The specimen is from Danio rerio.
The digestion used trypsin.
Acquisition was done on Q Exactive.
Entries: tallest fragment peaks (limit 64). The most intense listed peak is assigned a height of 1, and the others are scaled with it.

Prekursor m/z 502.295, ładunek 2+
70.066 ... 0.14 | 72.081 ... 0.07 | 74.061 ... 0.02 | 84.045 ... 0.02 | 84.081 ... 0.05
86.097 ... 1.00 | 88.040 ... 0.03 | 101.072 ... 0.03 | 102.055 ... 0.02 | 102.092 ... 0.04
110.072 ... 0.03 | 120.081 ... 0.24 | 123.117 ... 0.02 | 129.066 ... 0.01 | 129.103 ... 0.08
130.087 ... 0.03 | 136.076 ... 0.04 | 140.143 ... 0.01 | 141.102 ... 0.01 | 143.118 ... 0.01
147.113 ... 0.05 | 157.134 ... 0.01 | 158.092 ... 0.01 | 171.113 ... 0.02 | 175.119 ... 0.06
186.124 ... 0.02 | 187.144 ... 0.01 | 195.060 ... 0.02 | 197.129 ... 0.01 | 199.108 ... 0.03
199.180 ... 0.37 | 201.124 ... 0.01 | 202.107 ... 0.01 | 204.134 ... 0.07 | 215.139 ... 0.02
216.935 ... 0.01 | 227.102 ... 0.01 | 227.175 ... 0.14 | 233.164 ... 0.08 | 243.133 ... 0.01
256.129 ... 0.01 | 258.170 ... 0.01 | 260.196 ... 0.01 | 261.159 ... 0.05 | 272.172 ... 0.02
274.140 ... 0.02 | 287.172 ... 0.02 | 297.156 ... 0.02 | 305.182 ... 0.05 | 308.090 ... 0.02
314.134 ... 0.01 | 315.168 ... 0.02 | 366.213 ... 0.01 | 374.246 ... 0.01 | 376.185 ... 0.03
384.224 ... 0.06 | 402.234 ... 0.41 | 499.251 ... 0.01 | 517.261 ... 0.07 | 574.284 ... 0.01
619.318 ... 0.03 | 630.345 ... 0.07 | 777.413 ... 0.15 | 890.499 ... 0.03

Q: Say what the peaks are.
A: 86.097: imm. L/I, 402.234: y4, 199.180: a2, 120.081: imm. F, 777.413: y7, 70.066: imm. P, 227.175: b2, 233.164: internal LF-CO, 129.103: y1-H2O, 204.134: y2, 517.261: y5, 630.345: y6, 384.224: y4-H2O, 147.113: y1, 84.081: imm. K-NH3, 305.182: y3, 261.159: internal LF, 890.499: y8, 376.185: internal FLD, 88.040: imm. D, 130.087: y1-NH3, 199.108: internal PT, 186.124: y2-H2O, 74.061: imm. T, 171.113: internal PT-CO, 287.172: y3-H2O, 256.129: internal PTG, 314.134: internal DPT, 374.246: b3, 499.251: y5-H2O

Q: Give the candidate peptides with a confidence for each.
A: {"ILFLDPTGK": "very strong, 99%"}

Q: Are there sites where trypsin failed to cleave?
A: None.